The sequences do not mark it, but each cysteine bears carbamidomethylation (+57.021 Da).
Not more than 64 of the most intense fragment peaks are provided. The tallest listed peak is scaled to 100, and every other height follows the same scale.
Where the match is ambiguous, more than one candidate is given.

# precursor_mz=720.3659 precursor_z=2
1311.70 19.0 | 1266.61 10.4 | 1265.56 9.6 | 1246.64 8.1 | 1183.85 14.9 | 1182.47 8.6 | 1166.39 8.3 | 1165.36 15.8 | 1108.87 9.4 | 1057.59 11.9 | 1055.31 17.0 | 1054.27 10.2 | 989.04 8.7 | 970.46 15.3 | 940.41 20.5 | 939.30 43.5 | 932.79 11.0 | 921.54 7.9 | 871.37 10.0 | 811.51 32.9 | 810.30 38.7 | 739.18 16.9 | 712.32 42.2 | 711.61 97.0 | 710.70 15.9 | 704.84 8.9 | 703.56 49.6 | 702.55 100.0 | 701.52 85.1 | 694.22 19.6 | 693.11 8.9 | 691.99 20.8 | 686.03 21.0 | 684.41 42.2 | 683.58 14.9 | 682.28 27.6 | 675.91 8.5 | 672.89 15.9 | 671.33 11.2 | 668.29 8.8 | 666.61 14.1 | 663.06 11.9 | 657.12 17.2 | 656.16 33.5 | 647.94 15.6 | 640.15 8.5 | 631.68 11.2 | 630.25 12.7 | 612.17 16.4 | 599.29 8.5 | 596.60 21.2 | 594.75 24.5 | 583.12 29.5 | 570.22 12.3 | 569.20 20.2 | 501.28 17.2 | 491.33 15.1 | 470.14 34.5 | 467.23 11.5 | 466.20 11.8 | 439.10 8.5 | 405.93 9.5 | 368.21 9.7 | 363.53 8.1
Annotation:
470.14,y4
569.20,y5 +V
668.29,y6 +V
739.18,y7 +A
810.30,y8 +A
405.93,y8^2
939.30,y9 +E
1054.27,y10 +D
1182.47,y11 +Q
1311.70,y12 +E
656.16,y12^2
501.28,b4
630.25,b5 +E
871.37,b8 +AAV
970.46,b9 +V
1057.59,b10 +S
1265.56,b12 +HA
921.54,y9-18
368.21,b3-18
612.17,b5-18
711.61,prec-18^2
712.32,prec-17^2
940.41,y9+i
Peptide call: KEQDEAAVVSHAR (0.99)
Mods: none
Elemental formula: C59H98N20O22
Calculated mass: 1438.7165 Da
Error: +0.5 ppm
Explained intensity: 39%
From protein: acetyl-CoA C-acyltransferase (KP509_09G065900, A0A8T2U218)
Protein positions: 208-220
Species: Ceratopteris richardii
Order not fixed by the main ion series: H11-A12

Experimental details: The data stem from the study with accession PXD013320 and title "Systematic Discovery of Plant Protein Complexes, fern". Sample source (organism): Ceratopteris richardii. Sample details: run type: fraction series; material: frond extract; extract: native extract, size exclusion chromatography. Proteins were digested with trypsin. Analysis was carried out on Orbitrap Fusion. MS2 resolution: low (0.5 m/z tolerance).